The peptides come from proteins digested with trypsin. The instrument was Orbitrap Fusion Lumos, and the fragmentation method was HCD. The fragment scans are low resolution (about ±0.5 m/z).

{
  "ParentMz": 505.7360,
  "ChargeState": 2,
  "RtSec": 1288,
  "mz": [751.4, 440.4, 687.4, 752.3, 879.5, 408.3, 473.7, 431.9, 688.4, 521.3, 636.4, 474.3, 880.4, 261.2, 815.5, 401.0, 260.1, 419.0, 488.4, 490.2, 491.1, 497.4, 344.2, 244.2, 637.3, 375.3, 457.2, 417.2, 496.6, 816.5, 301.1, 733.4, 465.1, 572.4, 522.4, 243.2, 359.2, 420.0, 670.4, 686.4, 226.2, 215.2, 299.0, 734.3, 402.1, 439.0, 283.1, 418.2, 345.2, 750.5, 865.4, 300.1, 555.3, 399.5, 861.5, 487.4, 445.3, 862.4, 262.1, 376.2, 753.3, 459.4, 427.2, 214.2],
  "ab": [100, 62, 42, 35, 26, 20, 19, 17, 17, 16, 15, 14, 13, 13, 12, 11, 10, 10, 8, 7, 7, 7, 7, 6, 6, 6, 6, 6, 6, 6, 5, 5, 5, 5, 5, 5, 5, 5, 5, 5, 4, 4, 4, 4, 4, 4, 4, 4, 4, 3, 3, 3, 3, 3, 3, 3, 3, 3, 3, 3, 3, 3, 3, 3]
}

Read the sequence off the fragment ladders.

The precursor ion (m/z 505.7360, charge 2+) has a neutral mass of 1009.457 Da.

y ladder from the C-terminus, baseline water + proton = 19.018:
y2 261.2: +242.2 = a gap that fits E + L/I, or K/Q + N (order open)
y3 408.3: +147.1 = perhaps F, or M(+15.99)
y4 521.3: +113.0 = L/I
y5 636.4: +115.1 = D
y6 751.4: +115.0 = D
y7 879.5: +128.1 = K/Q
The gap from the last y ion to the whole peptide (MH+) is 131.0, which corresponds to M

Start at 1.007 (a proton) and follow the b series from the N-terminus:
b2 260.1: +259.1 = a gap that fits C + R, or K/Q + M (order open)
b3 375.3: +115.2 = D
b4 490.2: +114.9 = D
b6 750.5: +260.3 = a gap that fits E + M, or F + L/I, or L/I + M(+15.99), or P + Y (order open)
MH+ - H2O - last b ion: 242.0 = a gap that fits E + L/I, or K/Q + N (order open)

Combined: M(K/Q)DDL[147.1 Da][242.2 Da]. These steps give only the mass of each gap. L = Leu or Ile.

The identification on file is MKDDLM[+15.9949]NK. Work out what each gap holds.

147.1: M[+15.9949], 147.035 by calculation
242.2: NK, 242.138 by calculation
Total: 1009.457 Da calculated, 1009.457 Da from the precursor.

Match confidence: high
Peak assignments: {"261.2": "y2+", "408.3": "y3+", "521.3": "y4+", "636.4": "y5+", "751.4": "y6+", "879.5": "y7+", "440.4": "y7++", "260.1": "b2+", "375.3": "b3+", "490.2": "b4+", "750.5": "b6+", "244.2": "y2-NH3+", "861.5": "y7-H2O+", "522.4": "y4+ isotope", "637.3": "y5+ isotope", "752.3": "y6+ isotope", "880.4": "y7+ isotope"}